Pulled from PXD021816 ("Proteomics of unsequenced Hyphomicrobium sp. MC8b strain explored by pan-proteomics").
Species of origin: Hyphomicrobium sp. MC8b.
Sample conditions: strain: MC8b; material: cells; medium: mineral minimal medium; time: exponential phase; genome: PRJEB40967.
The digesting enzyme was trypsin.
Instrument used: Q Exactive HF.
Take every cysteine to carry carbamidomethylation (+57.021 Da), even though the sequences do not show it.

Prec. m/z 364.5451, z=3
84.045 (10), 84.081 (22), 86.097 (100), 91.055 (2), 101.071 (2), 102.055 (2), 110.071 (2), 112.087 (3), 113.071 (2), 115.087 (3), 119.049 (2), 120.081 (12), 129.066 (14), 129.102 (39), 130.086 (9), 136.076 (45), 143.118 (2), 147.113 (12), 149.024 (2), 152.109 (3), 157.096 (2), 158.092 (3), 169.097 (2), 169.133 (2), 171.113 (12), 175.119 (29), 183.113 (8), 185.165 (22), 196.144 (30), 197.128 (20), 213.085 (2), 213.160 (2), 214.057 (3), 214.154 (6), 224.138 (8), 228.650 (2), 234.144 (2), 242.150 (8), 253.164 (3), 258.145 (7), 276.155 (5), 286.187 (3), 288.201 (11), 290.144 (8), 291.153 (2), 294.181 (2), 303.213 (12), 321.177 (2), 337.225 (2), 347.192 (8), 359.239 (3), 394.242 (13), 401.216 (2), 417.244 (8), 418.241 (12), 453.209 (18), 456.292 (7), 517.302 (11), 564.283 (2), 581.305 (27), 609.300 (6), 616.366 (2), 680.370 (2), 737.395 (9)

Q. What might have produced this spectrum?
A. {"QILGVYDRK": 0.99}

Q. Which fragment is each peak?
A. 84.045 (Imm-Q-17); 84.081 (Imm-K-17); 86.097 (Imm-L/I); 101.071 (a1); 112.087 (Imm-R-17); 129.102 (y1-18); 130.086 (y1-17); 136.076 (Imm-Y); 143.118 (internal-LG-28); 147.113 (y1); 152.109 (y2^2); 157.096 (internal-GV); 171.113 (internal-LG); 214.154 (a2); 224.138 (b2-18); 242.150 (b2); 286.187 (y2-17); 291.153 (y4^2); 303.213 (y2); 337.225 (b3-18); 394.242 (b4-18); 401.216 (y3-17); 418.241 (y3); 564.283 (y4-17); 581.305 (y4); 680.370 (y5); 737.395 (y6)

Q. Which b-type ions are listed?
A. b2.

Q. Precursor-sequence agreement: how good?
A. Theoretical m/z = 364.5451, thus error = 0.0 ppm.